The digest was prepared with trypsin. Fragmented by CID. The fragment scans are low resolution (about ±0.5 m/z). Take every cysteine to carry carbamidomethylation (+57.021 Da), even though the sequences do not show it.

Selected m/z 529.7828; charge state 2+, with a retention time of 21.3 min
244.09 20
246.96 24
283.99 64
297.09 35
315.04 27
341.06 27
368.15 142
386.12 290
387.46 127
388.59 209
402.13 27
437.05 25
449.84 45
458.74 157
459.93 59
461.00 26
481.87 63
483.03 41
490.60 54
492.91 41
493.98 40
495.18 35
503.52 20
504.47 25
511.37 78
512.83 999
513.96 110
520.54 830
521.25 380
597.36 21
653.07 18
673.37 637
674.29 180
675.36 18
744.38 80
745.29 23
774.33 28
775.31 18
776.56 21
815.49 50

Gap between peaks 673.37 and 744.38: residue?
The interval measures 71.01 and matches alanine (A), residue mass 71.04.

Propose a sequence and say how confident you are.
* AATAAPSSLNR [very high]

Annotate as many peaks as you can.
parent-H2O 2+ at 520.54; y(6) at 673.37; b(5) at 386.12; y(6) isotope at 674.29; y(9) 2+ at 458.74; b(5)-H2O at 368.15; y(7) at 744.38; y(8) at 815.49; b(4)-H2O at 297.09; y(3) at 402.13; b(4) at 315.04; y(7) isotope at 745.29; b(3) at 244.09

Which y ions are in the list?
y3, y6, y7, y8 and y9.